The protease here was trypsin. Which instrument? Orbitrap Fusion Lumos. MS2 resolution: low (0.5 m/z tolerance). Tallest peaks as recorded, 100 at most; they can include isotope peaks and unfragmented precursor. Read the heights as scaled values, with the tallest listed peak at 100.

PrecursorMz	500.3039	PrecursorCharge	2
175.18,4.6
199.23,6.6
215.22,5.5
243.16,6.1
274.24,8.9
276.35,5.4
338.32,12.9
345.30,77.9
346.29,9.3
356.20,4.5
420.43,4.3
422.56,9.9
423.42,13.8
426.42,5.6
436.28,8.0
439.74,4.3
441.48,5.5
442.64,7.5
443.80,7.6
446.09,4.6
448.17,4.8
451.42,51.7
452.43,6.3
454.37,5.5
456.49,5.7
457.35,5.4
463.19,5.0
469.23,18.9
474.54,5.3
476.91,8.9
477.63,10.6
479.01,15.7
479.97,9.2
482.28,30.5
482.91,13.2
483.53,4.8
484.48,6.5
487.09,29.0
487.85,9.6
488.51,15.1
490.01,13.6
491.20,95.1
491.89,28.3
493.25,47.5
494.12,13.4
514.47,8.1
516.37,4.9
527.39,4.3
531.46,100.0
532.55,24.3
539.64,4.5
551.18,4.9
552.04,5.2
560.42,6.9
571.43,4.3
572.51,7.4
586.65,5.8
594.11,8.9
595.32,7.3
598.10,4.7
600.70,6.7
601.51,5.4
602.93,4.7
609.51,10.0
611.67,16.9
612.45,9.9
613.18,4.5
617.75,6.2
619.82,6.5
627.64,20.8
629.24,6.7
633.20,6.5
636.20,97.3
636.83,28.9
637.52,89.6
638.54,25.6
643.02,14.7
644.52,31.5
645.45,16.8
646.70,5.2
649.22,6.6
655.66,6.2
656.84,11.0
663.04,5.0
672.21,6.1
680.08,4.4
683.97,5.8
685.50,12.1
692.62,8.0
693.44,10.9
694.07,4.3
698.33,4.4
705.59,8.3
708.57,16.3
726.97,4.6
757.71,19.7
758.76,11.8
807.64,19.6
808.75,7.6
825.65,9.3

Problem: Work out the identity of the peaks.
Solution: 531.46: y4, 491.20: parent-18^2+, 637.52: b5-18, 345.30: y3, 451.42: b4-18, 644.52: y5, 638.54: b5-18 isotope, 532.55: y4 isotope, 757.71: y6, 807.64: b7-18, 645.45: y5 isotope, 708.57: b6-18, 338.32: b3-18, 758.76: y6 isotope, 825.65: b7, 274.24: y2, 808.75: b7-18 isotope, 452.43: b4-18 isotope, 243.16: b2, 215.22: a2, 175.18: y1

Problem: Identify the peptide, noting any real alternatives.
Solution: ELLLWAVR
Match confidence: 99%

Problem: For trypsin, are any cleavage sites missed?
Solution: No, none.

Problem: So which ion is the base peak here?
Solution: The ion y4 gives the peak at m/z 531.46; it corresponds to the last 4 residues (WAVR), charge 1+.

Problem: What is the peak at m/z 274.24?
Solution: Peak at m/z 274.24, assigned y2: the last 2 residues (VR), charge 1+.

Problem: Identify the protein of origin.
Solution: 1-aminocyclopropane-1-carboxylate synthase (SELMODRAFT_450993, D8RE86), residues 142 to 149.